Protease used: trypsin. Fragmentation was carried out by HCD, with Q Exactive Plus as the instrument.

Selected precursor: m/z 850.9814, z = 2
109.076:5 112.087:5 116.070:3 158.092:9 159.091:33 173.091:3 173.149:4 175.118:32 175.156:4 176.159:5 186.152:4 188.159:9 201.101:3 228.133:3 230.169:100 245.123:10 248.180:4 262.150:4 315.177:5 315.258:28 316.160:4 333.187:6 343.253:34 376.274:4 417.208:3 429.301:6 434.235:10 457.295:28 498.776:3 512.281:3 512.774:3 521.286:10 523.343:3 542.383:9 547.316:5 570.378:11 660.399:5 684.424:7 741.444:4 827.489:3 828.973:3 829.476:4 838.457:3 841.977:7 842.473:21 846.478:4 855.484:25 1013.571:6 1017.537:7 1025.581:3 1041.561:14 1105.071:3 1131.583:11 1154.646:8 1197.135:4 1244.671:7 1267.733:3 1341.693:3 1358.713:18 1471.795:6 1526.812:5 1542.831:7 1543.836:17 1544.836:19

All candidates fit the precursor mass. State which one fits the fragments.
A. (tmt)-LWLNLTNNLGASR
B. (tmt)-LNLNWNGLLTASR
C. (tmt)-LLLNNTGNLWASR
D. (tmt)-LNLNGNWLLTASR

The answer is D. Tally of matched b and y ions: 5 for A, 17 for B, 5 for C and 20 for D.

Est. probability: 99%
Peak assignments:
175.118	y1
262.150	y2
333.187	y3
434.235	y4
547.316	y5
660.399	y6
846.478	y7
1017.537	y9
1131.583	y10
1244.671	y11
1358.713	y12
343.253	b1
457.295	b2
570.378	b3
684.424	b4
741.444	b5
855.484	b6
1041.561	b7
1154.646	b8
1267.733	b9
158.092	y1-NH3
245.123	y2-NH3
315.177	y3-H2O
316.160	y3-NH3
417.208	y4-NH3
1341.693	y12-NH3
838.457	b6-NH3
315.258	a1
429.301	a2
542.383	a3
827.489	a6
1013.571	a7
841.977	p-H2O²⁺
842.473	p-NH3²⁺
173.091	TA internal
228.133	NL internal
112.087	immonium R-NH3
159.091	immonium W
230.169	whole tag